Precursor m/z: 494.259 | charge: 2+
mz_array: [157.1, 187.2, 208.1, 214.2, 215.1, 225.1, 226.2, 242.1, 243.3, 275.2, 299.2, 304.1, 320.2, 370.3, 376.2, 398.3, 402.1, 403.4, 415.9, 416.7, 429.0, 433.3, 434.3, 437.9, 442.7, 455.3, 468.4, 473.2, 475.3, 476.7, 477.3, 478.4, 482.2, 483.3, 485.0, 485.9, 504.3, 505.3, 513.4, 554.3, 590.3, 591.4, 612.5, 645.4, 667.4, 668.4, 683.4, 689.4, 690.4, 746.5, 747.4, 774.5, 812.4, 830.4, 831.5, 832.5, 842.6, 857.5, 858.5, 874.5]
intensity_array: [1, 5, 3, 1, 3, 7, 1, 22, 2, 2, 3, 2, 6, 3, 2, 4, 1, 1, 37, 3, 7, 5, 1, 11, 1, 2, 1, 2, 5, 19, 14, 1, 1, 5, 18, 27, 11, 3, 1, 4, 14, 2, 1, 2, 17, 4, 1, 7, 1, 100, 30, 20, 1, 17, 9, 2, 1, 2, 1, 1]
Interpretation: LQGVDVNDK - 99%
Mods: none | Chemical formula: C41H70N12O16 | Bond coverage: 6 of 8 | Organism: Clostridioides difficile | Measured neutral mass: 986.503 Da | Order not shown by the fragments: N7-K9
Assigned peaks: b2-NH3 = 225.1 | b2 = 242.1 | b3 = 299.2 | y3 = 376.2 | b4 = 398.3 | y8++ = 437.9 | y4 = 475.3 | y5 = 590.3 | y5 isotope = 591.4 | y6 = 689.4 | y6 isotope = 690.4 | y7 = 746.5 | y7 isotope = 747.4 | y8-NH3 = 857.5 | y8-NH3 isotope = 858.5

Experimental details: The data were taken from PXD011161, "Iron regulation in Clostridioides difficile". Sample: Clostridioides difficile 050-P50-2011. The sample: material: cells (cytoplasmic proteome); genotype: wild type; treatment: high iron; dose: 15 µM iron; time: exponential growth phase; medium: Clostridium difficile minimal medium (CDMM). Digestion enzyme: trypsin. Recorded with CID fragmentation (instrument: LTQ Orbitrap Elite). Fragment m/z values are accurate only to about 0.5.